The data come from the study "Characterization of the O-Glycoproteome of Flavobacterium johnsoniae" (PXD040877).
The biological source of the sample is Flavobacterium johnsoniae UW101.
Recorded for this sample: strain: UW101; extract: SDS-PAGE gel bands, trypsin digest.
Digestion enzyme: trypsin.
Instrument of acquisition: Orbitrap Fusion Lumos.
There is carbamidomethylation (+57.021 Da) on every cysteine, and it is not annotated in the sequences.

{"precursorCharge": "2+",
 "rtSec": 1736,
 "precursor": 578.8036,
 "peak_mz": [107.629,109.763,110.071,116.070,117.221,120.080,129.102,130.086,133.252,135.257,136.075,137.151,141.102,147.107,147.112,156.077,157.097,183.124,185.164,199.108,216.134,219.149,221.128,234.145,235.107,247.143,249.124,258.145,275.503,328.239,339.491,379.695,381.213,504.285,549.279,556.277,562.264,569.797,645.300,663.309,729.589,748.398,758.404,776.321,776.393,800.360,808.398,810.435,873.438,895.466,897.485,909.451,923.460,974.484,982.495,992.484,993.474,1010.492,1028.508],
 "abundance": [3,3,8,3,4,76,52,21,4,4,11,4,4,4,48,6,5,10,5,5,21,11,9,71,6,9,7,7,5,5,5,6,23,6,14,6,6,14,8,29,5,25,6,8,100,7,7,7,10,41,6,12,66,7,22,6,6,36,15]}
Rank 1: [Delta:H(2)C(2)]-RSEYTLFSK (prob. 0.75) or none of these (prob. 0.25)
Annotation: 147.11 y1, 234.15 y2, 381.21 y3, 758.40 y6, 974.48 y8, 183.12 b1, 562.26 b4, 663.31 b5, 776.39 b6, 923.46 b7, 1010.49 b8, 129.10 y1-18, 130.09 y1-17, 216.13 y2-18, 645.30 b5-18, 379.70 b6-18^2+, 992.48 b8-18, 993.47 b8-17, 748.40 a6, 895.47 a7, 982.50 a8, 569.80 prec-18^2+, 235.11 int(FS), 120.08 immonium F, 136.08 immonium Y